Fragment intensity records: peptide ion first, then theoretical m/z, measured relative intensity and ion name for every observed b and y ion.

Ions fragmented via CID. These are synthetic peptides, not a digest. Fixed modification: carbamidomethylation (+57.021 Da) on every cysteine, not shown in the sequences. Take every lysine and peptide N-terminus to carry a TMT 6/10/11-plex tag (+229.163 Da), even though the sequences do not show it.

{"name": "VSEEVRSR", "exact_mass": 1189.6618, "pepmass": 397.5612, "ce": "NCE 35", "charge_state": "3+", "x": [131.579, 175.119, 209.630, 259.164, 262.151, 323.685, 329.239, 388.206, 416.271, 418.252, 431.723, 465.266, 508.782, 517.320, 545.313, 646.363, 674.356], "rel": [20, 110, 10, 1000, 60, 170, 60, 160, 60, 10, 30, 60, 110, 250, 130, 40, 280], "label": ["y2++", "y1", "y3++", "y4++", "y2", "y5++", "b1", "y6++", "b2", "y3", "y7++", "b6++", "b7++", "y4", "b3", "y5", "b4"]}

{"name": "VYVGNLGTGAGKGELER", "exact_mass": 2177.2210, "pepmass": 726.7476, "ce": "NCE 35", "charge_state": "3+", "x": [302.158, 329.239, 417.246, 480.787, 492.302, 509.298, 544.817, 546.288, 573.327, 591.370, 603.310, 623.851, 648.392, 652.362, 708.904, 762.435, 765.925, 788.467, 794.436, 816.977, 843.970, 875.519, 881.499, 925.502, 932.540, 938.041, 1002.562, 1017.589, 1033.588, 1088.626, 1090.609, 1145.648, 1161.646, 1246.695, 1303.717], "rel": [14, 205, 164, 27, 178, 82, 68, 27, 82, 164, 41, 82, 68, 219, 110, 205, 68, 164, 356, 55, 301, 123, 425, 1000, 55, 96, 753, 55, 14, 14, 27, 41, 27, 14, 41], "label": ["y5++", "b1", "y3", "y6++", "b2", "y7++", "y8++", "y4", "y9++", "b3", "y5", "y10++", "b4", "y11++", "y12++", "b5", "y13++", "b12++", "y14++", "b13++", "y15++", "b6", "b14++", "y16++", "b7", "b15++", "b16++", "y7", "b8", "y8", "b9", "y9", "b10", "y10", "y11"]}

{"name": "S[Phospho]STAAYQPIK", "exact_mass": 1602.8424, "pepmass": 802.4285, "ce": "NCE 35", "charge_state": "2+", "x": [376.276, 397.169, 484.201, 489.360, 585.248, 586.413, 656.285, 714.471, 727.323, 877.534, 890.386, 948.572, 1018.444, 1019.609, 1120.656, 1207.688, 1228.581], "rel": [340, 90, 10, 30, 50, 1000, 70, 210, 210, 310, 200, 270, 500, 310, 90, 220, 140], "label": ["y1", "b1", "b2", "y2", "b3", "y3", "b4", "y4", "b5", "y5", "b6", "y6", "b7", "y7", "y8", "y9", "b9"]}

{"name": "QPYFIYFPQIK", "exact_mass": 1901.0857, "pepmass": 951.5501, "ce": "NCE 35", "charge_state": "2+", "x": [358.229, 376.276, 455.282, 489.360, 617.418, 618.345, 714.471, 724.413, 765.413, 772.939, 861.540, 878.497, 1024.603, 1041.561, 1137.687, 1188.629, 1284.755, 1285.682, 1413.740, 1447.819, 1526.824, 1544.871], "rel": [430, 150, 20, 130, 30, 110, 1000, 10, 320, 30, 370, 390, 460, 340, 230, 450, 140, 60, 50, 40, 110, 970], "label": ["b1", "y1", "b2", "y2", "y3", "b3", "y4", "y9++", "b4", "y10++", "y5", "b5", "y6", "b6", "y7", "b7", "y8", "b8", "b9", "y9", "b10", "y10"]}

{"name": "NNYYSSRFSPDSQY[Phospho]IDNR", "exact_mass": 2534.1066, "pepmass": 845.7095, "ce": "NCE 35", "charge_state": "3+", "x": [289.162, 344.213, 404.189, 458.256, 517.273, 545.714, 557.778, 594.240, 621.319, 631.312, 637.756, 674.828, 723.354, 760.303, 780.868, 784.383, 789.341, 824.384, 832.857, 871.415, 876.373, 888.361, 957.905, 958.447, 975.393, 1009.928, 1039.436, 1066.470, 1090.420, 1096.458, 1114.548, 1123.983, 1181.005, 1187.473, 1261.616, 1274.505, 1348.648, 1421.573, 1560.728], "rel": [230, 20, 20, 20, 10, 10, 70, 20, 30, 60, 10, 270, 50, 30, 900, 70, 30, 130, 10, 40, 10, 70, 50, 80, 310, 60, 20, 120, 30, 20, 160, 1000, 70, 80, 20, 30, 40, 10, 20], "label": ["y2", "b1", "y3", "b2", "y4", "y8++", "b7++", "y9++", "b3", "b8++", "y10++", "b9++", "b10++", "y5", "b11++", "b4", "y12++", "b12++", "y13++", "b5", "y14++", "y6", "y15++", "b6", "y7", "b14++", "y16++", "b15++", "y8", "y17++", "b7", "b16++", "b17++", "y9", "b8", "y10", "b9", "y11", "b11"]}

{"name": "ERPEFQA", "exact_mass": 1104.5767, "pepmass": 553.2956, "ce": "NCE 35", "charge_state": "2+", "x": [218.114, 359.213, 365.182, 371.208, 374.193, 444.742, 494.225, 508.772, 515.314, 591.277, 612.367, 741.409, 888.478], "rel": [30, 20, 80, 600, 60, 270, 900, 1000, 390, 310, 20, 150, 150], "label": ["y2", "b1", "y3", "b4++", "y6++", "b5++", "y4", "b6++", "b2", "y5", "b3", "b4", "b5"]}

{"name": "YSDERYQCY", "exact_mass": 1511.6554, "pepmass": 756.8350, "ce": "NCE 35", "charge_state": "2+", "x": [342.112, 393.234, 440.722, 480.266, 522.253, 586.283, 595.292, 666.298, 724.335, 789.335, 880.436, 918.377, 1033.404, 1043.500, 1120.436, 1171.558], "rel": [50, 60, 50, 40, 30, 60, 1000, 130, 110, 120, 30, 1000, 30, 20, 100, 20], "label": ["y2", "b1", "b5++", "b2", "b6++", "b7++", "b3", "b8++", "b4", "y5", "b5", "y6", "y7", "b6", "y8", "b7"]}

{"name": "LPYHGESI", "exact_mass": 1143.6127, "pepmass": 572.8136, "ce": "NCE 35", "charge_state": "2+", "x": [219.134, 343.254, 370.718, 399.229, 405.198, 440.307, 463.750, 507.266, 542.257, 603.370, 740.429, 797.451, 802.373, 926.493], "rel": [50, 140, 340, 390, 10, 30, 1000, 980, 160, 440, 370, 60, 80, 20], "label": ["y2", "b1", "b4++", "b5++", "y4", "b2", "b6++", "b7++", "y5", "b3", "b4", "b5", "y7", "b6"]}

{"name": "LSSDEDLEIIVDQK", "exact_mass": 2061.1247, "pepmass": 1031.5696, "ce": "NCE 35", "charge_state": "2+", "x": [343.254, 376.276, 430.286, 504.334, 517.318, 593.866, 619.361, 632.345, 715.901, 718.430, 761.388, 773.414, 816.930, 831.514, 860.446, 876.415, 944.598, 989.499, 1073.640, 1118.542, 1186.724, 1231.625, 1301.751, 1344.710, 1430.794, 1443.778, 1545.821, 1558.805, 1632.853, 1686.864, 1719.885], "rel": [122, 478, 89, 822, 67, 56, 267, 522, 144, 333, 167, 22, 33, 311, 33, 1000, 344, 344, 178, 467, 489, 411, 156, 222, 189, 178, 11, 489, 56, 78, 111], "label": ["b1", "y1", "b2", "y2", "b3", "y8++", "y3", "b4", "y10++", "y4", "b5", "y11++", "y12++", "y5", "y13++", "b6", "y6", "b7", "y7", "b8", "y8", "b9", "y9", "b10", "y10", "b11", "y11", "b12", "y12", "b13", "y13"]}